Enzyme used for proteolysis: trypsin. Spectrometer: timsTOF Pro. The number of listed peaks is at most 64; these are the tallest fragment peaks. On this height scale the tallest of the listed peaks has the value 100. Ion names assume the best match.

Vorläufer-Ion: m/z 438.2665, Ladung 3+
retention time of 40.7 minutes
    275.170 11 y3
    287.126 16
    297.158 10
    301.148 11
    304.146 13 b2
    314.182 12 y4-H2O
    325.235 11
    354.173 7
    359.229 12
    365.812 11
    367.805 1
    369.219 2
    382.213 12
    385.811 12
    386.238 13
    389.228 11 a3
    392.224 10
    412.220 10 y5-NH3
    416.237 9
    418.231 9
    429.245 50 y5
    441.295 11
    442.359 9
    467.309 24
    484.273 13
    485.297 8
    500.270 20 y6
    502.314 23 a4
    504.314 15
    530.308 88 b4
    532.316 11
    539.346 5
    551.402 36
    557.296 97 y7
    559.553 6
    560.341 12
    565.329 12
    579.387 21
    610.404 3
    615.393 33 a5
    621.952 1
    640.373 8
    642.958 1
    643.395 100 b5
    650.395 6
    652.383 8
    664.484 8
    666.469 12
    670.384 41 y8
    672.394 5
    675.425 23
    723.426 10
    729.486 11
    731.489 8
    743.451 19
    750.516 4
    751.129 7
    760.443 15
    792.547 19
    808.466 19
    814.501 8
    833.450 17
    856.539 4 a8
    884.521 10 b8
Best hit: M[Oxidation]RIILLGAPGAGK
Posterior probability: 0.99
Other possibilities: none found
Elemental formula: C58H105N17O15S; Bonds covered: 7 of 12; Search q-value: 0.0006; Order not shown by the fragments: M1-R2, P9-G10, A11-K13